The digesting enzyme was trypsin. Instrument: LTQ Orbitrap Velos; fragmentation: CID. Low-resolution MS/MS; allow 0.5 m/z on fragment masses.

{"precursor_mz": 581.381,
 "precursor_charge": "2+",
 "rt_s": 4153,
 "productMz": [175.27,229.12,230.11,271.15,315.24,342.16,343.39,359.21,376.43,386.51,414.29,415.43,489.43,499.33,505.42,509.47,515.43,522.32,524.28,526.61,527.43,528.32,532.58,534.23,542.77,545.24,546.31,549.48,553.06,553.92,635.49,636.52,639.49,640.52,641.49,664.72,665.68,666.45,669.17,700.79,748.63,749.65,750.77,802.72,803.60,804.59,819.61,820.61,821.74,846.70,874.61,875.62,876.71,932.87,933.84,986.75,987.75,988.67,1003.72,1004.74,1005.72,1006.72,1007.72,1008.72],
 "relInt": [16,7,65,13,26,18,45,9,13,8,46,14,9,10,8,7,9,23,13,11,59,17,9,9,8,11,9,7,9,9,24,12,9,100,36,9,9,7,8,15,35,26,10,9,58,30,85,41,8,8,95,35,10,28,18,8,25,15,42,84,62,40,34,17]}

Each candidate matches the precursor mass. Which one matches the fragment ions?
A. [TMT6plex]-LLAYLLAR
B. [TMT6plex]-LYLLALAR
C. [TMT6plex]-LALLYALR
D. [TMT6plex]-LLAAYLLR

C, [TMT6plex]-LALLYALR. A count of matched b and y ions gives 8 for A, 6 for B, 13 for C and 7 for D.

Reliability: secure
Fragment matches:
175.27: y1
315.24: a1
343.39: b1
359.21: y3
386.51: a2
414.29: b2
415.43: b2 isotope
509.47: b3-H2O
522.32: y4
527.43: b3
528.32: b3 isotope
635.49: y5
636.52: y5 isotope
640.52: b4
641.49: b4 isotope
748.63: y6
803.60: b5
804.59: b5 isotope
819.61: y7
820.61: y7 isotope
874.61: b6
875.62: b6 isotope
987.75: b7
988.67: b7 isotope